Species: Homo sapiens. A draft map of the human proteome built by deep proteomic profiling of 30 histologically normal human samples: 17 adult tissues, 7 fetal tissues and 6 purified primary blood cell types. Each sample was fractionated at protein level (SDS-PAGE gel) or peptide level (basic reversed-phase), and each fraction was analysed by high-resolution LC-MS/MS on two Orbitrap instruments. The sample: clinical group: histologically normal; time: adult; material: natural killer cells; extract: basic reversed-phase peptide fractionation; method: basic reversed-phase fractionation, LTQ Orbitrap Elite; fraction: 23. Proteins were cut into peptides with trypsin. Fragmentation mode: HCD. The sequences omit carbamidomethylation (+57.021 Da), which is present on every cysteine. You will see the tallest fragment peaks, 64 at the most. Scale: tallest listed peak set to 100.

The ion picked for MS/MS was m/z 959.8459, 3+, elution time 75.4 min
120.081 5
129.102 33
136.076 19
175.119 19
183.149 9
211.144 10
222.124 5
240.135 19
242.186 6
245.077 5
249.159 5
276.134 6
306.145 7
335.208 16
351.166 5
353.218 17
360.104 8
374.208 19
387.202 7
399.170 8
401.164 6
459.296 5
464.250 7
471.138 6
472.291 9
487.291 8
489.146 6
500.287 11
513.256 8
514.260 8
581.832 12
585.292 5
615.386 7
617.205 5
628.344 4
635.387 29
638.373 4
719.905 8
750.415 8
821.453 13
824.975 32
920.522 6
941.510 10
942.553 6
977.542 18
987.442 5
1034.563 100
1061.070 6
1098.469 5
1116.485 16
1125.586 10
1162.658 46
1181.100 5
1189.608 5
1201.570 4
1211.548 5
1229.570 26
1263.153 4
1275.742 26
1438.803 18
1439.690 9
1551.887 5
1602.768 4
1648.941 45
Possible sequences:
- (pyro)-QKLFQEDDEIPLYLKGGVADALLYR (99%)
Mods: cyclisation to pyroglutamate on the N-terminus | Formula: C133H205N31O40 | Calculated mass: 2876.4960 Da | Source protein: Cytochrome c oxidase subunit 7A2, mitochondrial (COX7A2, P14406) | Organism: Homo sapiens | Observed mass: 2876.516 Da | Residues whose order the peaks leave open: Q1-K2, A21-Y24
What each peak is: {"175.119": "y1", "635.387": "y5", "750.415": "y6", "821.453": "y7", "920.522": "y8", "977.542": "y9", "1034.563": "y10", "1162.658": "y11", "581.832": "y11^2", "1275.742": "y12", "638.373": "y12^2", "1438.803": "y13", "719.905": "y13^2", "1551.887": "y14", "1648.941": "y15", "824.975": "y15^2", "1061.070": "y19^2", "1125.586": "y20^2", "1189.608": "y21^2", "1263.153": "y22^2", "240.135": "b2", "353.218": "b3", "500.287": "b4", "628.344": "b5", "987.442": "b8", "1116.485": "b9", "1229.570": "b10", "1602.768": "b13", "1181.100": "y21-NH3^2", "222.124": "b2-H2O", "335.208": "b3-H2O", "1098.469": "b9-H2O", "1211.548": "b10-H2O", "472.291": "a4", "1201.570": "a10", "183.149": "internal IP-CO", "211.144": "internal IP", "242.186": "internal KL", "245.077": "internal ED", "276.134": "internal FQ", "360.104": "internal EDD", "374.208": "internal PLY", "487.291": "internal IPLY", "489.146": "internal EDDE", "615.386": "internal PLYLK", "120.081": "imm. F", "136.076": "imm. Y"}